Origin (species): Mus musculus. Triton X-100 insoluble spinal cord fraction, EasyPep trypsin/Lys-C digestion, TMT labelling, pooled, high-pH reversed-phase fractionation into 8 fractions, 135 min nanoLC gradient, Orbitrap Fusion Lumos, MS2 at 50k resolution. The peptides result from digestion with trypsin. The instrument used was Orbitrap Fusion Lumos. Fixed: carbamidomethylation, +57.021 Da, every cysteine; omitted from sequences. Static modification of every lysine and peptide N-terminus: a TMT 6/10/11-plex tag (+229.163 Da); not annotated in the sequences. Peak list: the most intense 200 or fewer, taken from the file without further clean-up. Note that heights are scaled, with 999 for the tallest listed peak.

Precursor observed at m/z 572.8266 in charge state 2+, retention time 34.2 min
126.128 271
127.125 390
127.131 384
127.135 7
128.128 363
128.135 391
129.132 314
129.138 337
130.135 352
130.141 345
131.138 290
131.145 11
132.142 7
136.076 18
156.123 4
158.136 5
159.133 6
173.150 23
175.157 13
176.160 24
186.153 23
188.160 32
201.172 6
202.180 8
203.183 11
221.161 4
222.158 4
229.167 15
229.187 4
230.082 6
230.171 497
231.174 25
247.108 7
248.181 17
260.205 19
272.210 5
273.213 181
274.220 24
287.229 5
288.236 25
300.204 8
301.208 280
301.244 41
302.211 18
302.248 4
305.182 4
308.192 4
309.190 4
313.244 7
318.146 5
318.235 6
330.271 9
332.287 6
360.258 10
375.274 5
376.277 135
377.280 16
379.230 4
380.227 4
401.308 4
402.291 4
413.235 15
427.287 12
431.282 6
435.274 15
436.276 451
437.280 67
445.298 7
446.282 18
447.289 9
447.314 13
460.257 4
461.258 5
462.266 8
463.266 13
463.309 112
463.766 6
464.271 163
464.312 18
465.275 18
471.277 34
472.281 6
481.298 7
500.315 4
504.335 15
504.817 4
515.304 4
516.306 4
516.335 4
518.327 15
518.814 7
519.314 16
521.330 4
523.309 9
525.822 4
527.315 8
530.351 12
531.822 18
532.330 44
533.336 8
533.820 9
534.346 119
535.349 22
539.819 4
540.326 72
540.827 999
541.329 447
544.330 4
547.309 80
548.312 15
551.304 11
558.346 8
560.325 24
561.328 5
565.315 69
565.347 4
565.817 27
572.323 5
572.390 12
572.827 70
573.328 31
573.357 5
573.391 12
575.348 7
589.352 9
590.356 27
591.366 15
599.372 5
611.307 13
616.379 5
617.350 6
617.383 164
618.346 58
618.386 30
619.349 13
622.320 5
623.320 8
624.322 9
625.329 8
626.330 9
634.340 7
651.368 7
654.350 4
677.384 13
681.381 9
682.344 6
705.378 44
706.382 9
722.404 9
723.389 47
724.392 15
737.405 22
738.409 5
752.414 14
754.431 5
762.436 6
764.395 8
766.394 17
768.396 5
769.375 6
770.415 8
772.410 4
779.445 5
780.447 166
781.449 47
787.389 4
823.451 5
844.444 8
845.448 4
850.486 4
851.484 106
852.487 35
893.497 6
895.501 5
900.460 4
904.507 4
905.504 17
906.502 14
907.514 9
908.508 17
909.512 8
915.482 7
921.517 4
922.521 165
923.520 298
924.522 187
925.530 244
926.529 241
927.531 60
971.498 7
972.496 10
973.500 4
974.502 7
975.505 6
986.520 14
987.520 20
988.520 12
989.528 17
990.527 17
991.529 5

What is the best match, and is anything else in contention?
YAM[+15.9949]VLFR
Probability correct: 98%
Other possibilities: none in contention

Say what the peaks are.
126.128 [reporter ion], 127.125 [reporter ion], 127.131 [reporter ion], 127.135 [reporter ion], 128.128 [reporter ion], 128.135 [reporter ion], 129.132 [reporter ion], 129.138 [reporter ion], 130.135 [reporter ion], 130.141 [reporter ion], 131.138 [reporter ion], 131.145 [reporter ion], 132.142 [reporter ion isotope], 136.076 [Y immonium], 230.171 [whole tag], 231.174 [whole tag isotope], 435.274 [y_3], 436.276 [a_2], 437.280 [a_2 isotope], 464.271 [b_2], 465.275 [b_2 isotope], 534.346 [y_4], 535.349 [y_4 isotope], 540.827 [prec-CH4SO²⁺], 541.329 [prec-CH4SO²⁺ isotope], 547.309 [b_3-CH4SO], 548.312 [b_3-CH4SO isotope], 572.827 [prec²⁺], 573.328 [prec²⁺ isotope], 611.307 [b_3], 681.381 [y_5], 752.414 [y_6]